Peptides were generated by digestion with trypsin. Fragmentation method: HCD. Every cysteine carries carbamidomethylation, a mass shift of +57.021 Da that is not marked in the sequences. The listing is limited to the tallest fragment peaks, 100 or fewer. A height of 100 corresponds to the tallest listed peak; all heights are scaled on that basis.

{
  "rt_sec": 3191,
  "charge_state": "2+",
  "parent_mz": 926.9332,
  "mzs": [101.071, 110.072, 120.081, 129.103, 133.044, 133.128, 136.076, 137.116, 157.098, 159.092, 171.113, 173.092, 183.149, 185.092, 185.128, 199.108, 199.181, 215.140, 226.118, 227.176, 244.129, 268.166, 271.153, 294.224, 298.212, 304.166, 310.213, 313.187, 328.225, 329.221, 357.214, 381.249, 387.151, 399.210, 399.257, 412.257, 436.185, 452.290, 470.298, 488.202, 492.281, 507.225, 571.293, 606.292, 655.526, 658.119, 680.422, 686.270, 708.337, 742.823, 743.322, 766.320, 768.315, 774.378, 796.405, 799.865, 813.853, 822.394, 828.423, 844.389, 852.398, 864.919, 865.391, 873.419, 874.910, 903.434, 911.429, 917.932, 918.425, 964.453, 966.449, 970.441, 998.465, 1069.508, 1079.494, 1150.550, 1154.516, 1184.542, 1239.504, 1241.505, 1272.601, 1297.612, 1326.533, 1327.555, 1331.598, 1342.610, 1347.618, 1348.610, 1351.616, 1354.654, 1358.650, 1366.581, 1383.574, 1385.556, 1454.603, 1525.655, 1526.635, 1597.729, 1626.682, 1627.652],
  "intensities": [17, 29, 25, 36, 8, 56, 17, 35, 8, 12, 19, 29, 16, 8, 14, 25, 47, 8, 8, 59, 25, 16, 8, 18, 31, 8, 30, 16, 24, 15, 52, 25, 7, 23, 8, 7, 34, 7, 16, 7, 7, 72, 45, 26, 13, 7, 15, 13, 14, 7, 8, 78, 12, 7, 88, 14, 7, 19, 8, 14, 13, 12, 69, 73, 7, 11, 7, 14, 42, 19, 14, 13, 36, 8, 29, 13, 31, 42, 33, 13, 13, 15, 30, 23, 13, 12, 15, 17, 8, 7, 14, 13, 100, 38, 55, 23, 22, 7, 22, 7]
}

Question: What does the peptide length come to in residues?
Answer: 17 residues long.

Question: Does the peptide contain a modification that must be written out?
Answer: Modifications to report: none.

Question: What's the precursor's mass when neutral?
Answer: 1851.852 Da, calculated as (m/z − 1.00728) × 2.

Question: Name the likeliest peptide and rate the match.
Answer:
  ILTAAGSCDVVCVACEK (prob. 99%)

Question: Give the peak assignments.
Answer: 129.103 is y1-H2O; 133.044 is imm(C(cam)); 199.181 is a2; 226.118 is TAA-H2O internal; 227.176 is b2; 244.129 is TAA internal; 310.213 is b3-H2O; 328.225 is b3; 357.214 is LTAA internal; 381.249 is b4-H2O; 399.257 is b4; 436.185 is y3; 452.290 is b5-H2O; 470.298 is b5; 507.225 is y4; 606.292 is y5; 766.320 is y6; 774.378 is b8; 813.853 is y15++; 865.391 is y7; 917.932 is precursor-H2O++; 918.425 is precursor-NH3++; 964.453 is y8; 1079.494 is y9; 1239.504 is y10; 1326.533 is y11; 1383.574 is y12; 1454.603 is y13; 1525.655 is y14; 1626.682 is y15

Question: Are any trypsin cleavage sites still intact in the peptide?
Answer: Zero.

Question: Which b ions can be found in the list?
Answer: b2, b3, b4, b5 and b8.

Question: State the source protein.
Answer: Protein HIRA (HIRA, P54198), residues 738 to 754.